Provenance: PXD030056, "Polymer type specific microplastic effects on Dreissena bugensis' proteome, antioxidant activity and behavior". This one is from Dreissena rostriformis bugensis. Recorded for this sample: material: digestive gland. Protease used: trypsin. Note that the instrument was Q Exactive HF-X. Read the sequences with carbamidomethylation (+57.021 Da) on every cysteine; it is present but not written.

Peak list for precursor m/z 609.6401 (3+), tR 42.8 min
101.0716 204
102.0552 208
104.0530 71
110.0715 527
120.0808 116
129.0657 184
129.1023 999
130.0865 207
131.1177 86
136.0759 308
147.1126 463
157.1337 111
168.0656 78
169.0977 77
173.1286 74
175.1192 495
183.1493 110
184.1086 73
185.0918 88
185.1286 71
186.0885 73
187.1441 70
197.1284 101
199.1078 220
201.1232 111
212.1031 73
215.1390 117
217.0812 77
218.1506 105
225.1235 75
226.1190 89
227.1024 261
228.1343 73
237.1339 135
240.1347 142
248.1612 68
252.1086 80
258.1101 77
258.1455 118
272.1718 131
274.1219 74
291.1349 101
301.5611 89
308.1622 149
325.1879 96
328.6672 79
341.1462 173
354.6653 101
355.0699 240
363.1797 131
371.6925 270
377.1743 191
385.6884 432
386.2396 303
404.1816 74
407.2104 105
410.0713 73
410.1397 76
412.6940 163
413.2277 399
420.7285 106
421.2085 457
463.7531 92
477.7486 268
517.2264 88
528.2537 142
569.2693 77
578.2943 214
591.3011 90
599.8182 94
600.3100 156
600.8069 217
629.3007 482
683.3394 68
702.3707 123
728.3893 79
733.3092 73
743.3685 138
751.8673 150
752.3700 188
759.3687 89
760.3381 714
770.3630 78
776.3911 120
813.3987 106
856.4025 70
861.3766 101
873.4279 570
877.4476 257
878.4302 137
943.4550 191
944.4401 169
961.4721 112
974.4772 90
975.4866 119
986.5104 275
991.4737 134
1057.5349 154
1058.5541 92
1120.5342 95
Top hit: NPIHNGHALLMTDTHR 0.99
Modified residues: none
Calculated monoisotopic mass: 1825.9006 Da
Protein match: Uncharacterized protein (DPMN_027140, A0A9D4LU75)
Residues: 405-420
Order not fixed by the main ion series: N1-P2, N5-H7, T14-H15
Ion assignments: 175.1192 = y1; 413.2277 = y3; 528.2537 = y4; 629.3007 = y5; 760.3381 = y6; 873.4279 = y7; 986.5104 = y8; 1057.5349 = y9; 683.3394 = y12^2; 751.8673 = y13^2; 212.1031 = b2; 325.1879 = b3; 770.3630 = b7; 385.6884 = b7^2; 421.2085 = b8^2; 477.7486 = b9^2; 599.8182 = b11^2; 856.4025 = y7-NH3; 308.1622 = b3-NH3; 752.3700 = b7-H2O; 377.1743 = b7-NH3^2; 412.6940 = b8-NH3^2; 591.3011 = b11-NH3^2; 184.1086 = a2; 104.0530 = imm. M; 110.0715 = imm. H